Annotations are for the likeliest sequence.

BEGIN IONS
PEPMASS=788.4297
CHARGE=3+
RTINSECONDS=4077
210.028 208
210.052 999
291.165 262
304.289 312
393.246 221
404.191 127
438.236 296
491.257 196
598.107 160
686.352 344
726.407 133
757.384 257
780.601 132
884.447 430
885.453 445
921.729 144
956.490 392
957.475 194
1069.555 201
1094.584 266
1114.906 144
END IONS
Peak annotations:
  291.165 y3 +SGK
  438.236 y4 +F
  686.352 y6 +TF
  757.384 y7 +A
  885.453 y8 +Q
  956.490 y9 +A
  1069.555 y10 +L
  884.447 b8
  1094.584 b10 +PL
Sequences that fit:
- LPEQTLMAPLLSLAQATFFSGK	90%
Modified residues: none
Molecular formula: C109H175N25O31S
Matched intensity: 49%
Backbone bonds with an ion: 9 of 21
Taxon: Toxoplasma gondii

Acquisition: Biological source: Toxoplasma gondii GT1. Experimental condition: material: tachyzoites. Digestion was done with trypsin. Acquisition was done on Q Exactive.